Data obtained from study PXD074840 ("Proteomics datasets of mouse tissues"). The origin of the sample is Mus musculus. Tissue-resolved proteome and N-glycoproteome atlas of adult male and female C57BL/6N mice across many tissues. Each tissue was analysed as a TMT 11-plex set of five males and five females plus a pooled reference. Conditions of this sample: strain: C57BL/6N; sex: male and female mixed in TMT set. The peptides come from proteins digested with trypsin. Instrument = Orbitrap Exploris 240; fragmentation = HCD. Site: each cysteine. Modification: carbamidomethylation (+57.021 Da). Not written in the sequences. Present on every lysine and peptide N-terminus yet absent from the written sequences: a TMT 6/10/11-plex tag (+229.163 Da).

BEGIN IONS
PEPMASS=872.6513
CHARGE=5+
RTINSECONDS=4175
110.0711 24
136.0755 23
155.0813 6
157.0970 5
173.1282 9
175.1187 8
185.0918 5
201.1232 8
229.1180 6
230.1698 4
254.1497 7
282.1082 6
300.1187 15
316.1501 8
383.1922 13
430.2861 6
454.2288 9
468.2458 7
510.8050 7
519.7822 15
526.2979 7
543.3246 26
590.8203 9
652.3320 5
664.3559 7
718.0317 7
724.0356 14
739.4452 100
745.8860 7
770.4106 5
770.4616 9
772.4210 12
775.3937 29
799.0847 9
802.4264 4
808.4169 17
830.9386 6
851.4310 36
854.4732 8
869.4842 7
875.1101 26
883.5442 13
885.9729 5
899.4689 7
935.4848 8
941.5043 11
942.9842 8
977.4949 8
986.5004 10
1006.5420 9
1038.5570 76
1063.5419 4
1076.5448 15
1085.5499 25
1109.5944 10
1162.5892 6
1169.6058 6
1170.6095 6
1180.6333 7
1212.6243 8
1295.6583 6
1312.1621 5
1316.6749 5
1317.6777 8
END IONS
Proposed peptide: LLAENIHCFYLGHSSPTPGVEALGASLDAAPSDPVPASLR - 99%
Formula: C191[13C]4H305N50[15N]O60S
Theoretical neutral mass: 4358.2208 Da
Intensity explained: 85%
Bond coverage: 24 of 39
Organism: Mus musculus
Residues whose order the peaks leave open: L1-N5, P16-T17, P18-G19, L23-L27, D28-A29, P34-V35, P36-L39
Fragment ions: 175.12 (y_1) | 543.32 (y_5) | 739.45 (y_7) | 854.47 (y_8) | 941.50 (y_9) | 1038.56 (y_10) | 519.78 (y_10^2+) | 1109.59 (y_11) | 1295.66 (y_13) | 770.46 (b_5) | 883.54 (b_6) | 510.81 (b_7^2+) | 1180.63 (b_8) | 590.82 (b_8^2+) | 664.36 (b_9^2+) | 745.89 (b_10^2+) | 802.43 (b_11^2+) | 830.94 (b_12^2+) | 899.47 (b_13^2+) | 942.98 (b_14^2+) | 986.50 (b_15^2+) | 1085.55 (b_17^2+) | 724.04 (b_17^3+) | 1162.59 (b_19^2+) | 775.39 (b_19^3+) | 808.42 (b_20^3+) | 851.43 (b_21^3+) | 1312.16 (b_22^2+) | 875.11 (b_22^3+) | 526.30 (y_5-NH3) | 977.49 (b_15-H2O^2+) | 1076.54 (b_17-H2O^2+) | 155.08 (int PG) | 157.10 (int GV) | 173.13 (int SL-CO) | 185.09 (int SP) | 201.12 (int SL) | 229.12 (int VE) | 254.15 (int PGV) | 282.11 (int PSD-H2O) | 300.12 (int PSD) | 316.15 (int SLD) | 383.19 (int SPTP) | 454.23 (int PGVEA) | 110.07 (imm. H) | 136.08 (imm. Y) | 230.17 (cleaved tag)
Probable second peptide in the scan: SLPMNYYTVFYHVQEQLPR [z=3] - 430.29 (b_2) | 770.41 (y_6) | 772.42 (b_5) | 869.48 (y_7) | 935.48 (b_6) | 1006.54 (y_8) | 1169.61 (y_9) | 1316.67 (y_10)